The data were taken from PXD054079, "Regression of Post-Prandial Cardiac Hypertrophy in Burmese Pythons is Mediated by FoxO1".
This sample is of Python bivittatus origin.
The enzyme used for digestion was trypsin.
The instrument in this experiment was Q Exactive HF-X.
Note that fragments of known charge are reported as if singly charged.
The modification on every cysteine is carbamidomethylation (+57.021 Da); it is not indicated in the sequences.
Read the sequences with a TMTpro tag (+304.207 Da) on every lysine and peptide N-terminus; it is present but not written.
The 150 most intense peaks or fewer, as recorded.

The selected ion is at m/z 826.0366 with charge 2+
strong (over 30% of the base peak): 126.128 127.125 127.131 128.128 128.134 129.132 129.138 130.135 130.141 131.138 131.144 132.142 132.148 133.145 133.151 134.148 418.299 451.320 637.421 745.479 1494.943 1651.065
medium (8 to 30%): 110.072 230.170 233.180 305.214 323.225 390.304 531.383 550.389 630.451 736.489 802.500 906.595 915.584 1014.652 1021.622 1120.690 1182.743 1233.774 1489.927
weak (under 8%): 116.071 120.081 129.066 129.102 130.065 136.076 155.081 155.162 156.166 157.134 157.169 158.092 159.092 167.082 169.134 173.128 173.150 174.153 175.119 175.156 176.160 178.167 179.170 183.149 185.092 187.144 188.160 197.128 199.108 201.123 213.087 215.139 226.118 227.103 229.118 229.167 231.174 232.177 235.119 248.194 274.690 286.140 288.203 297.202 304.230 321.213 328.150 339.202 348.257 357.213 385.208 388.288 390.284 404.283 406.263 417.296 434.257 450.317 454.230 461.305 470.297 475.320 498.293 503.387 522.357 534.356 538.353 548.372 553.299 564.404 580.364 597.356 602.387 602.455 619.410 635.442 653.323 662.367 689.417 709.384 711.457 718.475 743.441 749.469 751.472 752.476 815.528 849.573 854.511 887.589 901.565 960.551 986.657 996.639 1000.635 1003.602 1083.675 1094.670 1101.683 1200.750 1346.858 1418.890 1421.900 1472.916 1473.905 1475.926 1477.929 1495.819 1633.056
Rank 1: LLVDGLVSVK [almost certain]
Modifications: only the fixed ones
Molecular formula: C64[13C]14H137N13[15N]4O20
Monoisotopic mass: 1650.0577 Da
Precursor error: +0.6 ppm
Matched intensity: 86%
Cleavages seen: 9 of 9
From protein: Phosphorylase b kinase regulatory subunit (PHKB, A0A9F5IJG8)
Position in protein: 450-459
Organism: Python bivittatus
Measured neutral mass: 1650.059 Da
Residues whose order the peaks leave open: none
Matched peaks:
126.128: reporter
127.125: reporter
127.131: reporter
128.128: reporter
128.134: reporter
129.132: reporter
129.138: reporter
130.135: reporter
130.141: reporter
131.138: reporter
131.144: reporter
132.142: reporter
132.148: reporter
133.145: reporter
133.151: reporter
134.148: reporter
286.140: internal DGL
305.214: cleaved tag
357.213: internal GLVS
385.208: internal LVDG
390.304: a1
418.299: b1
451.320: y1
503.387: a2
531.383: b2
550.389: y2
602.455: a3
619.410: y3-H2O
630.451: b3
637.421: y3
718.475: y4-H2O
736.489: y4
745.479: b4
802.500: b5
849.573: y5
887.589: a6
906.595: y6
915.584: b6
986.657: a7
996.639: b7-H2O
1003.602: y7-H2O
1014.652: b7
1021.622: y7
1083.675: b8-H2O
1101.683: b8
1120.690: y8
1182.743: b9-H2O
1200.750: b9
1233.774: y9
1651.065: prec